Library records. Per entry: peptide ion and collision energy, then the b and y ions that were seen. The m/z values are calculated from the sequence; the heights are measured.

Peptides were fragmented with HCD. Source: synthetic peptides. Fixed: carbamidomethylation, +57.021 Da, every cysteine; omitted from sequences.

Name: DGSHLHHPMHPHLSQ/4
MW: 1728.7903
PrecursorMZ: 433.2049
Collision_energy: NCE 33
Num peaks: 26
147.076 999 y1
173.056 186 b2
234.108 260 y2
324.148 37 b6++
383.838 52 b10+++
392.678 623 b7++
397.147 190 b4
441.204 169 b8++
461.876 619 b12+++
473.732 55 y8++
490.911 112 y12+++
499.570 144 b13+++
506.725 170 b9++
510.231 360 b5
519.921 52 y13+++
528.581 219 b14+++
538.928 54 y14+++
575.254 691 b10++
581.304 99 y5
610.791 50 y10++
623.780 102 b11++
647.290 671 b6
692.310 448 b12++
784.349 434 b7
1012.442 105 b9
1149.501 66 b10

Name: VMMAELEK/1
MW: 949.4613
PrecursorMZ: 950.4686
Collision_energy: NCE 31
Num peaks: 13
147.113 198 y1
231.116 309 b2
276.155 201 y2
362.157 399 b3
389.239 877 y3
433.194 344 b4
518.282 710 y4
562.236 999 b5
589.319 572 y5
675.320 637 b6
720.360 704 y6
804.363 344 b7
851.400 182 y7

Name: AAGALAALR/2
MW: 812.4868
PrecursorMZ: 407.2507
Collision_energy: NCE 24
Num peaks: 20
143.081 527 b2
175.119 68 y1
200.103 436 b3
215.642 1 y4++
271.140 301 b4
272.184 122 y5++
288.203 51 y2
307.703 24 y6++
336.214 22 y7++
359.240 249 y3
371.732 42 y8++
384.224 97 b5
430.277 790 y4
455.261 20 b6
526.298 4 b7
543.361 625 y5
614.398 121 y6
639.382 1 b8
671.420 999 y7
742.457 71 y8

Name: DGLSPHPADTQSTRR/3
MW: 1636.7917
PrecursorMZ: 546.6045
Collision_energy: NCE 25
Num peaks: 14
173.056 28 b2
175.119 19 y1
286.140 187 b3
373.172 152 b4
374.707 213 y6++
516.265 309 y9++
584.794 108 y10++
607.283 53 b6
633.321 999 y11++
676.837 652 y12++
732.347 20 b14++
733.379 28 y13++
890.400 56 b9
1031.523 13 y9

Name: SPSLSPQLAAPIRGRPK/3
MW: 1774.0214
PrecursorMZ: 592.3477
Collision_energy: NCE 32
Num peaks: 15
147.113 189 y1
185.092 283 b2
244.166 69 y2
272.124 115 b3
385.208 70 b4
472.240 48 b5
483.304 38 y9++
539.846 48 y10++
569.293 27 b6
603.875 71 y11++
652.401 999 y12++
695.917 964 y13++
752.460 273 y14++
795.976 607 y15++
844.502 18 y16++

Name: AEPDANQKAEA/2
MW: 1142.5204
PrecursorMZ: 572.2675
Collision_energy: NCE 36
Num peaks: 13
201.087 999 b2
219.098 72 y2
290.135 43 y3
418.230 287 y4
427.704 270 b8++
463.222 73 b9++
472.228 720 y9++
546.288 110 y5
660.331 139 y6
731.368 280 y7
846.395 431 y8
854.400 144 b8
943.448 298 y9

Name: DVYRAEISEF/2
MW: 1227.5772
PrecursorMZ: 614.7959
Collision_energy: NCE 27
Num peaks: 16
166.086 754 y1
215.103 91 b2
295.129 110 y2
367.677 37 b6++
382.161 98 y3
424.219 18 b7++
467.735 49 b8++
495.245 23 y4
534.267 66 b4
605.304 33 b5
734.347 555 b6
847.431 739 b7
851.426 41 y7
934.463 676 b8
1014.489 206 y8
1063.505 999 b9

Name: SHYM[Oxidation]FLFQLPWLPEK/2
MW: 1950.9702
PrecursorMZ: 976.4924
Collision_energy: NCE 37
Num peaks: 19
147.113 189 y1
225.098 758 b2
276.155 124 y2
373.208 999 y3
388.162 406 b3
471.713 30 b7++
486.292 188 y4
535.197 181 b4
535.742 18 b8++
592.284 10 b9++
682.265 174 b5
769.424 265 y6
795.349 233 b6
882.508 43 y7
942.418 130 b7
1070.476 191 b8
1157.635 36 y9
1183.560 116 b9
1270.719 14 y10

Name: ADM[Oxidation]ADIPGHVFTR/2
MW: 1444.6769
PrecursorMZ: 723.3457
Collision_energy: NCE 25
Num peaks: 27
175.119 18 y1
187.071 4 b2
276.167 17 y2
334.107 132 b3
405.144 43 b4
407.222 21 y7++
423.235 70 y3
463.764 27 y8++
520.171 248 b5
521.277 7 y9++
522.303 36 y4
556.796 15 y10++
630.314 154 y11++
633.255 181 b6
659.362 22 y5
687.827 33 y12++
716.384 38 y6
730.308 6 b7
787.329 4 b8
813.437 999 y7
924.388 25 b9
926.521 129 y8
1023.456 40 b10
1041.548 103 y9
1112.585 65 y10
1170.525 12 b11
1271.573 7 b12

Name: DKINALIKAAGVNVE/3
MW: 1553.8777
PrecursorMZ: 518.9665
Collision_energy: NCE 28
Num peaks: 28
148.060 832 y1
244.129 100 b2
247.129 318 y2
271.650 6 b5++
328.192 83 b6++
357.213 87 b3
361.172 25 y3
384.734 8 b7++
448.782 3 b8++
471.256 46 b4
484.300 19 b9++
519.819 37 b10++
542.293 217 b5
548.330 174 b11++
597.864 225 b12++
654.885 999 b13++
655.377 826 b6
656.385 53 y13++
704.420 116 b14++
768.461 261 b7
787.431 9 y8
896.556 15 b8
900.515 6 y9
967.594 14 b9
1038.631 15 b10
1095.652 6 b11
1194.720 12 b12
1308.763 6 b13

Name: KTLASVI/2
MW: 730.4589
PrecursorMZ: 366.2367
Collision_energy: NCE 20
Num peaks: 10
132.102 824 y1
230.150 9 b2
231.170 65 y2
300.689 5 b6++
318.202 8 y3
343.234 26 b3
389.239 6 y4
414.271 52 b4
501.303 320 b5
600.372 999 b6

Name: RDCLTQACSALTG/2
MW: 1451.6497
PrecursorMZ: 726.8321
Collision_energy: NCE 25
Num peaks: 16
177.087 518 y2
290.171 135 y3
423.200 239 b7++
503.216 333 b8++
546.732 96 b9++
582.250 478 b10++
608.271 99 y6
638.792 406 b11++
646.298 94 b5
689.316 999 b12++
774.356 304 b6
845.393 427 b7
1005.424 236 b8
1092.456 123 b9
1163.493 889 b10
1276.577 545 b11

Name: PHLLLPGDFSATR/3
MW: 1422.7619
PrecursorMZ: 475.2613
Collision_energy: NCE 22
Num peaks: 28
175.119 12 y1
217.622 24 y4++
231.147 4 b4++
235.119 52 b2
276.167 36 y2
287.689 17 b5++
291.156 148 y5++
336.216 48 b6++
347.204 155 y3
348.203 58 b3
348.669 19 y6++
364.726 26 b7++
422.240 140 b8++
425.706 999 y8++
434.236 441 y4
461.287 222 b4
482.248 40 y9++
495.774 41 b9++
539.290 40 b10++
574.371 511 b5
581.304 141 y5
671.424 2 b6
696.331 52 y6
728.445 28 b7
753.353 107 y7
843.472 139 b8
850.405 60 y8
990.541 12 b9

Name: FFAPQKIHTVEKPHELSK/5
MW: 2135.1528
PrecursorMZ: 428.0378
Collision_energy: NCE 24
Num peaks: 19
147.113 150 y1
295.144 116 b2
366.181 42 b3
389.884 93 y10+++
435.570 51 y11+++
476.266 71 b12+++
476.271 71 y4
484.264 84 y8++
485.269 63 b8++
515.963 90 y13+++
533.798 99 y9++
554.303 64 b14+++
558.649 38 y14+++
584.322 136 y10++
585.327 189 b10++
591.000 999 y15+++
614.679 79 y16+++
710.383 59 y6
773.441 72 y13++